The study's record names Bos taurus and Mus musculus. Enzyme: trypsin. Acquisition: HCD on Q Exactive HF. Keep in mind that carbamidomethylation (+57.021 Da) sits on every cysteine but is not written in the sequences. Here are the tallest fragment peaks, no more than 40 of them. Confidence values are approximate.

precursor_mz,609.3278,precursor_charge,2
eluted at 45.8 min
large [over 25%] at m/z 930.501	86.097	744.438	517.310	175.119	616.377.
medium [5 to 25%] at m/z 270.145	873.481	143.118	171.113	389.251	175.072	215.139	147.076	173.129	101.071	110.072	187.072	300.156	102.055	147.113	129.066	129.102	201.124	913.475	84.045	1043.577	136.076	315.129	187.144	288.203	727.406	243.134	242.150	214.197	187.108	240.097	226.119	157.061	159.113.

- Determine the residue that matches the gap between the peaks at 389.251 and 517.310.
  Observed difference: 128.059. Matching residue: glutamine (Q). Residue mass: 128.059.

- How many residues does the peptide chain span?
  Residue count: 11.

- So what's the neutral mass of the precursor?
  By the relation M = (m/z − 1.00728) × 2, M is 1216.641 Da.

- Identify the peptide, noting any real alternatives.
  SSLGEQVQTLR
Confidence: 0.99

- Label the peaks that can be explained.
  175.12 (y1); 288.20 (y2); 389.25 (y3); 517.31 (y4); 616.38 (y5); 744.44 (y6); 873.48 (y7); 930.50 (y8); 1043.58 (y9); 175.07 (b2); 727.41 (y6-NH3); 913.48 (y8-NH3); 157.06 (b2-H2O); 270.15 (b3-H2O); 147.08 (a2); 143.12 (internal LG-CO); 171.11 (internal LG); 173.13 (internal SL-CO); 187.07 (internal GE); 187.14 (internal TL-CO); 201.12 (internal SL); 215.14 (internal TL); 300.16 (internal LGE); 315.13 (internal GEQ); 84.05 (E-H2O immonium); 86.10 (L/I immonium); 101.07 (Q immonium); 102.06 (E immonium)

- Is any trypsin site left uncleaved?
  No missed sites.

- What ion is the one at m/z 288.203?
  That peak, m/z 288.203, is y2: the last 2 residues (LR), charge 1+.

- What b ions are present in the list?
  b2.